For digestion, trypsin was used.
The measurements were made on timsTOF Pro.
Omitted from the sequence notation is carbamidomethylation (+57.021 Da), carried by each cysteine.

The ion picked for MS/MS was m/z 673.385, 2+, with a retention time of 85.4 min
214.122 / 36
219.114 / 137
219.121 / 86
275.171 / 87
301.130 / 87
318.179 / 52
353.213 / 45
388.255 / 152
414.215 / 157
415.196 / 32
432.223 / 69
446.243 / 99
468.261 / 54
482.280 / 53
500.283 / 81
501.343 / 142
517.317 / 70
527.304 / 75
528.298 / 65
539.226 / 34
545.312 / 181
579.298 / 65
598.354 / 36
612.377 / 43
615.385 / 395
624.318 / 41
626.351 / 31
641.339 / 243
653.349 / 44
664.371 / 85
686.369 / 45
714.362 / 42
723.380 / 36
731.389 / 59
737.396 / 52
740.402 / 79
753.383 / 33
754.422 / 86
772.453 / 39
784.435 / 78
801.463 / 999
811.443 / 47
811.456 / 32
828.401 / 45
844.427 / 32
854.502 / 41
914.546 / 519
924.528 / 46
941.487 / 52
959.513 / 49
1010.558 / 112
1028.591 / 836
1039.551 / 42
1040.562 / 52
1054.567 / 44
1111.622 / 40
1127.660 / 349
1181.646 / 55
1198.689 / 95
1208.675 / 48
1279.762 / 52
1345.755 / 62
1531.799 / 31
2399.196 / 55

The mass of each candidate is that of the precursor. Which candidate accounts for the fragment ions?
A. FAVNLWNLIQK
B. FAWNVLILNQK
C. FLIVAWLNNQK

The answer is A.

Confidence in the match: 99%
Interpreted peaks: y2 = 275.171, y3 = 388.255, y4 = 501.343, y5 = 615.385, y6 = 801.463, y7 = 914.546, y8 = 1028.591, y9 = 1127.660, y10 = 1198.689, b2 = 219.114, b3 = 318.179, b4 = 432.223, b5 = 545.312, b6 = 731.389, y5-NH3 = 598.354, y6-NH3 = 784.435, b4-H2O = 414.215, b4-NH3 = 415.196, b5-H2O = 527.304, b6-NH3 = 714.362, b7-NH3 = 828.401, b8-NH3 = 941.487, b9-NH3 = 1054.567, b10-H2O = 1181.646, a5 = 517.317, precursor-H2O 2+ = 664.371, internal-WN = 301.130